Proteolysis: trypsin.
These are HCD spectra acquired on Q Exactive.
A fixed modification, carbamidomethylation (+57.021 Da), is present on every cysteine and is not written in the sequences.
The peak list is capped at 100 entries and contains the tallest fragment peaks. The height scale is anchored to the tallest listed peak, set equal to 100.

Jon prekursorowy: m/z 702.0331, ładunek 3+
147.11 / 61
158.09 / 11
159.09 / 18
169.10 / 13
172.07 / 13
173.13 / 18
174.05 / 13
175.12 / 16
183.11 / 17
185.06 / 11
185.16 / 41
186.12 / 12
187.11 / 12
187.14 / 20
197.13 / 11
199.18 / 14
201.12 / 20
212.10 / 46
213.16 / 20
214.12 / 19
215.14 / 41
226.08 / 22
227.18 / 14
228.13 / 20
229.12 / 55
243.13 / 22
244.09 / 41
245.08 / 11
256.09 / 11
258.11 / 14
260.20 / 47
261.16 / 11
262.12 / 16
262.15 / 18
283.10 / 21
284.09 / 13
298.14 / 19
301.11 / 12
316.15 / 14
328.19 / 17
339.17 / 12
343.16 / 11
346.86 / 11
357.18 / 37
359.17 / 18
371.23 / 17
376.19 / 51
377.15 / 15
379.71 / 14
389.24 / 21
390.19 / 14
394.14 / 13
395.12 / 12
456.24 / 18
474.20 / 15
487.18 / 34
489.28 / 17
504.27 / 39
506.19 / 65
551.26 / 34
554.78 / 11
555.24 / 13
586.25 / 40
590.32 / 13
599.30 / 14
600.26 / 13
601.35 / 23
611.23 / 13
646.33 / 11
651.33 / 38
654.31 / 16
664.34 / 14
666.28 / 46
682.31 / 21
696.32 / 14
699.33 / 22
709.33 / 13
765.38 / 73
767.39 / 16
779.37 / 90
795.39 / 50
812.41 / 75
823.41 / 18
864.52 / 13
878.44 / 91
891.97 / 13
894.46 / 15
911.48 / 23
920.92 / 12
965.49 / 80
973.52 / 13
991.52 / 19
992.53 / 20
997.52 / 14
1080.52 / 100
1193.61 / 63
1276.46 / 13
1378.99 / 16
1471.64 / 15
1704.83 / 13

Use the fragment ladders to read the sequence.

With m/z 702.0331 and charge 3+, the precursor has a neutral mass of 2103.077 Da.

For the y series, read from the C-terminus and start from water plus a proton (19.018):
y1 147.11: +128.09 = K
y2 260.20: +113.09 = L/I
y3 389.24: +129.04 = E
y4 504.27: +115.03 = D
y5 651.33: +147.06 = F
y6 765.38: +114.05 = N
y8 965.49: +200.11 = possibly L/I + S, or T + V (order not shown)
y9 1080.52: +115.03 = D
y10 1193.61: +113.09 = L/I
From the end of the y ladder to the whole peptide (MH+): 910.47 = residues not identified by this step

From the N-terminus, the b series, with one proton (1.007) as its origin:
b2 214.12: +213.11 = possibly G + R, or N + V (order not shown)
b3 343.16: +129.04 = E
b5 586.25: +243.09 = possibly D + Q, or E + N, or G + W (order not shown)
b6 699.33: +113.08 = L/I
b7 812.41: +113.08 = L/I
b8 911.48: +99.07 = V

From these steps alone: <213.11>E<243.09>LLVLD<200.11>NFDELK. Each L may be isoleucine.

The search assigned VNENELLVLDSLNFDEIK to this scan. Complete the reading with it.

Gap 213.11 -> VN (213.111)
Gap 243.09 -> NE (243.086)
Gap 200.11 -> SL (200.116)
The whole peptide comes to 2103.074 Da, against 2103.077 measured.

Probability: 99%
Fragment assignments:
147.11 → y1
186.12 → a2
214.12 → b2
260.20 → y2
298.14 → LDS-18 internal
316.15 → LDS internal
328.19 → VLD internal
339.17 → NEL-18 internal
343.16 → b3
357.18 → NEL internal
371.23 → y3-18
377.15 → NFD internal
389.24 → y3
487.18 → NENE internal
504.27 → y4
506.19 → NFDE internal
586.25 → b5
651.33 → y5
682.31 → b6-17
699.33 → b6
765.38 → y6
795.39 → b7-17
812.41 → b7
894.46 → b8-17
911.48 → b8
965.49 → y8
1080.52 → y9
1193.61 → y10